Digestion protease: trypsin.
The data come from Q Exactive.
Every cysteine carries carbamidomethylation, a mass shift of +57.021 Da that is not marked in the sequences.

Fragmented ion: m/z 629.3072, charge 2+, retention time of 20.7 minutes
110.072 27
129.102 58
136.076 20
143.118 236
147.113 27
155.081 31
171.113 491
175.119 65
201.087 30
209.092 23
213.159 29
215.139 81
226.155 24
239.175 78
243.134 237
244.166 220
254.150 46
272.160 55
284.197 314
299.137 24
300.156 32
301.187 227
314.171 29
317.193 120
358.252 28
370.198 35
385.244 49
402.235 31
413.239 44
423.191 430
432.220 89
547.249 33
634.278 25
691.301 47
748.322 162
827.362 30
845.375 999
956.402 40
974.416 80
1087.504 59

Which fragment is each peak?
y1: 175.119
y3: 317.193
y4: 432.220
y5: 547.249
y6: 634.278
y7: 691.301
y8: 748.322
y9: 845.375
y9^2+: 423.191
y10: 974.416
y11: 1087.504
b2: 171.113
b3: 284.197
b4: 413.239
y9-H2O: 827.362
y10-H2O: 956.402
a2: 143.118
a4: 385.244
PG internal: 155.081
VL internal: 213.159
LE-CO internal: 215.139
LE internal: 243.134
PGGS internal: 299.137

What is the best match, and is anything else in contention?
AVLEPGGSDDAAR
How sure: 0.99
Alternative assignments: none

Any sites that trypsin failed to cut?
No missed cleavages.

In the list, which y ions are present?
y1, y3, y4, y5, y6, y7, y8, y9, y10 and y11.

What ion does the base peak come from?
It is y9 at m/z 845.375: the last 9 residues (PGGSDDAAR), charge 1+.

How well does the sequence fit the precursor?
The calculated m/z equals 629.3071; accordingly, the error equals +0.1 ppm.